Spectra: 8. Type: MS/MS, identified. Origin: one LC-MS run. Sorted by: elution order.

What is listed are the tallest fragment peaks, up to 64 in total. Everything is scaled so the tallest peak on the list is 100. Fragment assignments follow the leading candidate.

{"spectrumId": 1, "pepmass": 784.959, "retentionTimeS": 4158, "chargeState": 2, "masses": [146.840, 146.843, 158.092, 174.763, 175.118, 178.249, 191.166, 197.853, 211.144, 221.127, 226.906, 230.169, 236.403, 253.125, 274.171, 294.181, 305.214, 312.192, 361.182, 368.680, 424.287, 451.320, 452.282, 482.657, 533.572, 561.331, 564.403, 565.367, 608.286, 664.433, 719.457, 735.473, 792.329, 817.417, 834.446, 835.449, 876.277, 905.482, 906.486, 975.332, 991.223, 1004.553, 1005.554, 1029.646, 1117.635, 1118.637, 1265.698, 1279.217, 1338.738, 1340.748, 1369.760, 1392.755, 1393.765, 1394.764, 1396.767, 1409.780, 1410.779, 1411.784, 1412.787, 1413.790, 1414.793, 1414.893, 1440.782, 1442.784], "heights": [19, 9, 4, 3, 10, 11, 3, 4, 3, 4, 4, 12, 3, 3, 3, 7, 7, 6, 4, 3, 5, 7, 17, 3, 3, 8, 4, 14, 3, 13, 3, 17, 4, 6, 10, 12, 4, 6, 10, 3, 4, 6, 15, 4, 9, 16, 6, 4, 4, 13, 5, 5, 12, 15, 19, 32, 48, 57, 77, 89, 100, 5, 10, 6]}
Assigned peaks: [(175.118, "y1"), (834.446, "y7"), (905.482, "y8"), (1004.553, "y9"), (1117.635, "y10"), (452.282, "b1"), (565.367, "b2"), (664.433, "b3"), (735.473, "b4"), (158.092, "y1-NH3"), (817.417, "y7-NH3"), (424.287, "a1"), (305.214, "tag ion")]
Putative peptide: [TMTpro]-FLVAPLTFSNR [strong, 90%]

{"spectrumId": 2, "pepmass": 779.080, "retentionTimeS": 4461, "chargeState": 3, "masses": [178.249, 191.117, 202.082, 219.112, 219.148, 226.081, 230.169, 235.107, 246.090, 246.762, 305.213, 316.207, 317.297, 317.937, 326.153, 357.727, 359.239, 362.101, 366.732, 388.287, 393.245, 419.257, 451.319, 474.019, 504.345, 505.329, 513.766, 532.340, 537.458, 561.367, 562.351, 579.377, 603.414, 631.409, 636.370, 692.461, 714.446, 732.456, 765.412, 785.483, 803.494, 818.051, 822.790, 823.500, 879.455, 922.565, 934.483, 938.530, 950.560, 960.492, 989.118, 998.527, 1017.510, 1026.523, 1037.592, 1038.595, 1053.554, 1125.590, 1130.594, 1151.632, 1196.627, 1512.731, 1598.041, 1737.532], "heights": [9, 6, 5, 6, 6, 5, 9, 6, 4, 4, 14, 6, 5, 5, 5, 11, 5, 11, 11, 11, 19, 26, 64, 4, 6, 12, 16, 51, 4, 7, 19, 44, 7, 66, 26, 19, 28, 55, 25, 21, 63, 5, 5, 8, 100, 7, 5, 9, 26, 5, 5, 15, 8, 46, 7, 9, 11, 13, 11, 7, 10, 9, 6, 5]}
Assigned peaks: [(451.319, "y1"), (579.377, "y2"), (692.461, "y3"), (823.500, "y4"), (938.530, "y5"), (1053.554, "y6"), (419.257, "b1"), (532.340, "b2"), (631.409, "b3"), (732.456, "b4"), (803.494, "b5"), (950.560, "b6"), (1037.592, "b7"), (1151.632, "b8"), (1512.731, "b11"), (561.367, "y2-H2O"), (562.351, "y2-NH3"), (714.446, "b4-H2O"), (785.483, "b5-H2O"), (504.345, "a2"), (603.414, "a3"), (922.565, "a6"), (191.117, "int(AF-CO)"), (202.082, "int(SN)"), (219.112, "int(AF)"), (235.107, "int(FS)"), (246.090, "int(NM)"), (362.101, "int(MDD)"), (305.213, "tag ion")]
Putative peptide: [TMTpro]-NLVTAFSNMDDMLQK[TMTpro] [very strong, 99%]

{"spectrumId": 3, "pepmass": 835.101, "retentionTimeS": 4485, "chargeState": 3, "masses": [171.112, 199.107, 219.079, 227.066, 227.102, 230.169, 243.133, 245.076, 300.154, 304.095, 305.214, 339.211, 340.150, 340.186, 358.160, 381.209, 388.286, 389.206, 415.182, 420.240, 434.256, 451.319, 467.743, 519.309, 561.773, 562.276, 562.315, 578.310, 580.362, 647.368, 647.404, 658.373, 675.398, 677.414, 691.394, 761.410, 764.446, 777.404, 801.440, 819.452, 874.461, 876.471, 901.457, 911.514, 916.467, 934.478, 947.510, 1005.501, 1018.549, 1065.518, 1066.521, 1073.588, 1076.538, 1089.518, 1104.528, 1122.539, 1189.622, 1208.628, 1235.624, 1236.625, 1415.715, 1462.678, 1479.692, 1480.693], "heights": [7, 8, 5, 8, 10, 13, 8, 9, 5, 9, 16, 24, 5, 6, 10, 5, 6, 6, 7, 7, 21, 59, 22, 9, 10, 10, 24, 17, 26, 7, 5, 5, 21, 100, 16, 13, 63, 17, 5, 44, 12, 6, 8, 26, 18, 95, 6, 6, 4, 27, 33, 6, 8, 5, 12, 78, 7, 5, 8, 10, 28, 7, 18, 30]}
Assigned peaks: [(451.319, "y1"), (580.362, "y2"), (677.414, "y3"), (339.211, "y3(2+)"), (764.446, "y4"), (911.514, "y5"), (434.256, "b1"), (562.315, "b2"), (675.398, "b3"), (1065.518, "b6"), (1122.539, "b7"), (1235.624, "b8"), (1479.692, "b10"), (658.373, "b3-NH3"), (901.457, "b5-NH3"), (1104.528, "b7-H2O"), (1462.678, "b10-NH3"), (647.404, "a3"), (171.112, "int(GL)"), (199.107, "int(PE-CO)"), (227.066, "int(ED-H2O)"), (227.102, "int(PE)"), (243.133, "int(LE)"), (245.076, "int(ED)"), (300.154, "int(GLE)"), (340.150, "int(LED-H2O)"), (358.160, "int(LED)"), (415.182, "int(GLED)"), (305.214, "tag ion"), (1066.521, "b6 M+1"), (1236.625, "b8 M+1"), (1480.693, "b10 M+1")]
Putative peptide: [TMTpro]-EQLQDM[Oxidation]GLEDLFSPEK[TMTpro] [very strong, 99%]

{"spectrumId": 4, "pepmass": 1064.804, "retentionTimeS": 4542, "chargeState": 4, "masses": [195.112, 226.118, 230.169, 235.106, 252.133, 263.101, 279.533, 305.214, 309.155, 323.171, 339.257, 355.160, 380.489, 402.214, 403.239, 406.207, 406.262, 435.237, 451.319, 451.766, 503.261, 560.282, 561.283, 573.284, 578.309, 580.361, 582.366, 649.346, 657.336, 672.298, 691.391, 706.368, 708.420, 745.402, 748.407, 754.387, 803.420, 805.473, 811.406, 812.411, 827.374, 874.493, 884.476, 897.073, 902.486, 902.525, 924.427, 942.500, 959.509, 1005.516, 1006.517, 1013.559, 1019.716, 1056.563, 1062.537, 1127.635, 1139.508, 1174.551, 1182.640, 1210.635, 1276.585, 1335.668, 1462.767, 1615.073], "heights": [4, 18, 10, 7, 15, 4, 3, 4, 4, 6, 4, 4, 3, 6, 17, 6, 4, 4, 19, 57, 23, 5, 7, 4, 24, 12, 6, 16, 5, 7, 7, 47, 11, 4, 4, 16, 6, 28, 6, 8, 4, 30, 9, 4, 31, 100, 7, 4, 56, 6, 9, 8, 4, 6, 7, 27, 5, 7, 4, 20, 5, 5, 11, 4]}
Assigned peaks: [(451.319, "y1"), (580.361, "y2"), (708.420, "y3"), (805.473, "y4"), (403.239, "y4(2+)"), (902.525, "y5"), (451.766, "y5(2+)"), (1127.635, "y7"), (942.500, "y13(2+)"), (1006.517, "y15(2+)"), (406.262, "b1"), (578.309, "b3"), (649.346, "b4"), (706.368, "b5"), (803.420, "b6"), (902.486, "b7"), (959.509, "b8"), (1056.563, "b9"), (1210.635, "b11"), (691.391, "y3-NH3"), (1013.559, "y6-NH3"), (884.476, "b7-H2O"), (874.493, "a7"), (1182.640, "a11"), (195.112, "int(PP)"), (226.118, "int(PQ)"), (235.106, "int(FS)"), (252.133, "int(GPP)"), (263.101, "int(FD)"), (309.155, "int(GPPG)"), (323.171, "int(PQP)"), (355.160, "int(PQE)"), (406.207, "int(PGPPG)"), (503.261, "int(PPGPPG)"), (305.214, "tag ion")]
Putative peptide: [TMTpro]-TGDAGPVGPPGPPGPPGPPGPPSAGFDFSFLPQPPQEK[TMTpro] [strong, 90%]

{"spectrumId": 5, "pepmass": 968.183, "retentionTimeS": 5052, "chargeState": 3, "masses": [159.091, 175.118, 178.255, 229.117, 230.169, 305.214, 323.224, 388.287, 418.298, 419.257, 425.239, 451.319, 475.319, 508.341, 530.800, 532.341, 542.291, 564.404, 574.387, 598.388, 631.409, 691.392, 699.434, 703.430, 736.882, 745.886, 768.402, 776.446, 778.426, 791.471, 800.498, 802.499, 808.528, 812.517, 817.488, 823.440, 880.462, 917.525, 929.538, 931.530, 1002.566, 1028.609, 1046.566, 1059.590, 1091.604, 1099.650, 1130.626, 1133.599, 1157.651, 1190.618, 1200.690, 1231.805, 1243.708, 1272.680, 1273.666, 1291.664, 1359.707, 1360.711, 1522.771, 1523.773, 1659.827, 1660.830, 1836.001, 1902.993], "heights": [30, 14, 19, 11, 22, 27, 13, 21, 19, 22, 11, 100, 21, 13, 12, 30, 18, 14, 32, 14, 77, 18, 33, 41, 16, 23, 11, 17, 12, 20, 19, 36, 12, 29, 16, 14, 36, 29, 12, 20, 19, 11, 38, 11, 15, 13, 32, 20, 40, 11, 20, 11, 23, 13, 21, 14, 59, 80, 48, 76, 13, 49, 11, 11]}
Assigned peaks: [(175.118, "y1"), (800.498, "y7"), (929.538, "y8"), (1028.609, "y9"), (1157.651, "y10"), (1272.680, "y11"), (1359.707, "y12"), (1522.771, "y13"), (1659.827, "y14"), (419.257, "b1"), (532.341, "b2"), (631.409, "b3"), (817.488, "b4"), (931.530, "b5"), (1002.566, "b6"), (1059.590, "b7"), (1130.626, "b8"), (1243.708, "b9"), (159.091, "immonium W"), (305.214, "tag ion"), (1360.711, "y12 M+1"), (1523.773, "y13 M+1")]
Putative peptide: [TMTpro]-NLVWNAGALHYSDEVEIIQGLTR [very strong, 99%]

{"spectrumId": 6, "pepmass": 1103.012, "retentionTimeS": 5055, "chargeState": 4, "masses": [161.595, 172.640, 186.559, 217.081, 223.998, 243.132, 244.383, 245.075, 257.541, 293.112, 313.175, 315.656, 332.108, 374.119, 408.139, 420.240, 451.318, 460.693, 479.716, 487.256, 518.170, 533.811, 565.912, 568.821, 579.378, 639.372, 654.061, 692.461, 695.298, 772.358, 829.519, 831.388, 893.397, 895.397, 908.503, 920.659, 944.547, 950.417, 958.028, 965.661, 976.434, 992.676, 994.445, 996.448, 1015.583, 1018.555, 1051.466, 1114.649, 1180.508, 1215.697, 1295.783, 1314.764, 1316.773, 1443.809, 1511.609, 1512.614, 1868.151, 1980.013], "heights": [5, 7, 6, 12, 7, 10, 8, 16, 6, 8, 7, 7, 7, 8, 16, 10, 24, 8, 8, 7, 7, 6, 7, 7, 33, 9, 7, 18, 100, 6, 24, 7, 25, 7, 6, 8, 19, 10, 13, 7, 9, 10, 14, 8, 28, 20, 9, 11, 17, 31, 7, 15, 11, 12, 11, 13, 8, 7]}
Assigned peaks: [(451.318, "y1"), (579.378, "y2"), (692.461, "y3"), (829.519, "y4"), (944.547, "y5"), (1015.583, "y6"), (1114.649, "y7"), (1215.697, "y8"), (1314.764, "y9"), (1443.809, "y10"), (420.240, "b1"), (695.298, "b3"), (893.397, "b5"), (994.445, "b6"), (1051.466, "b7"), (1180.508, "b8"), (1511.609, "b11"), (976.434, "b6-H2O"), (217.081, "int(TD)"), (243.132, "int(LE)"), (245.075, "int(DE)"), (293.112, "int(YE)"), (332.108, "int(TDD)"), (374.119, "int(EDE)"), (408.139, "int(YED)"), (1512.614, "b11 M+1")]
Putative peptide: [TMTpro]-DC[Carbamidomethyl]DPTTGETDDEGYEDEYVLEDLEVTVADHIQK[TMTpro] [very strong, 99%]

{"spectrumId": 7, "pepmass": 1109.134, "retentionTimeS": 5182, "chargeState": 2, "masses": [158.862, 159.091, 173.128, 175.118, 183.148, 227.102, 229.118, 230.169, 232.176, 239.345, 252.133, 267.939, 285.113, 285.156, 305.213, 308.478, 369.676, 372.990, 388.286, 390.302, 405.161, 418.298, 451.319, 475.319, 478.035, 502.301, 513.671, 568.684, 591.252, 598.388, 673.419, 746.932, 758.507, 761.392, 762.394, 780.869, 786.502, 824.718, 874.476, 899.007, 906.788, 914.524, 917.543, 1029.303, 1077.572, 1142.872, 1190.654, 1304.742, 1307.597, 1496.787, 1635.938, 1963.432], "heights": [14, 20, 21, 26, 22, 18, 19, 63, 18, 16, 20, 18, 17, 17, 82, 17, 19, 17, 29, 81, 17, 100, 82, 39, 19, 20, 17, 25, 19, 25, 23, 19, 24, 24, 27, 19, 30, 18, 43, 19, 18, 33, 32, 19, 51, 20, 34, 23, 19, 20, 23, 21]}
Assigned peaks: [(451.319, "y1"), (598.388, "y2"), (914.524, "y5"), (418.298, "b1"), (475.319, "b2"), (673.419, "b4"), (786.502, "b5"), (917.543, "b6"), (1077.572, "b7"), (1190.654, "b8"), (390.302, "a1"), (758.507, "a5"), (405.161, "int(LMC[Carbamidomethyl])"), (305.213, "tag ion")]
Putative peptide: [TMTpro]-LGPTLMC[Carbamidomethyl]LLSTQFK[TMTpro] [very strong, 99%]

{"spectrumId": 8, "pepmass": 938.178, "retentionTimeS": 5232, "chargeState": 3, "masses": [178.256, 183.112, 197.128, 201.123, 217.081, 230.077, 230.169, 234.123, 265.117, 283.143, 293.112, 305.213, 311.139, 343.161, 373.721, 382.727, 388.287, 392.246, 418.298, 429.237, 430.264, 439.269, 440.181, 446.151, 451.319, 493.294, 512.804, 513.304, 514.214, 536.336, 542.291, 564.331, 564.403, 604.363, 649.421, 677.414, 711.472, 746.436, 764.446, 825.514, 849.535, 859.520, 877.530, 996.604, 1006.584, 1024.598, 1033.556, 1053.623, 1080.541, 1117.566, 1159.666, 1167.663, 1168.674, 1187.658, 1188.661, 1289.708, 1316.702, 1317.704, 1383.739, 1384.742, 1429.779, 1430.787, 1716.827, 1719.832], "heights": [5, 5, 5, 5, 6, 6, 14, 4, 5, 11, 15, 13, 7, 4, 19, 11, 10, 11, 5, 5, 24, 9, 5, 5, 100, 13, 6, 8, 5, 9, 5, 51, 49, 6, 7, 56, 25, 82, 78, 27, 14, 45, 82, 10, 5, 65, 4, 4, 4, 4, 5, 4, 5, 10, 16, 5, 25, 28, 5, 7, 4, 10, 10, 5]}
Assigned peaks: [(451.319, "y1"), (564.403, "y2"), (711.472, "y3"), (825.514, "y4"), (1053.623, "y6"), (1167.663, "y7"), (1383.739, "y9"), (392.246, "b1"), (493.294, "b2"), (564.331, "b3"), (677.414, "b4"), (764.446, "b5"), (877.530, "b6"), (1024.598, "b7"), (1187.658, "b8"), (1316.702, "b9"), (1429.779, "b10"), (746.436, "b5-H2O"), (859.520, "b6-H2O"), (1006.584, "b7-H2O"), (536.336, "a3"), (649.421, "a4"), (849.535, "a6"), (996.604, "a7"), (1159.666, "a8"), (183.112, "int(IS-H2O)"), (201.123, "int(IS)"), (217.081, "int(SE)"), (230.077, "int(ND)"), (265.117, "int(YE-CO)"), (283.143, "int(FY-CO)"), (293.112, "int(YE)"), (311.139, "int(FY)"), (343.161, "int(NDL)"), (440.181, "int(FYE)"), (446.151, "int(SEND)"), (305.213, "tag ion"), (1168.674, "y7 M+1"), (1317.704, "b9 M+1"), (1384.742, "y9 M+1")]
Putative peptide: [TMTpro]-STAISLFYELSENDLNFIK[TMTpro] [very strong, 99%]

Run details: The sample derives from Homo sapiens. Sample conditions: strain: IMR-90; material: lung fibroblast culture supernatant (secretome); method: TMT multiplexed, Orbitrap Fusion Lumos; extract: tryptic peptides. The enzyme used for digestion was trypsin.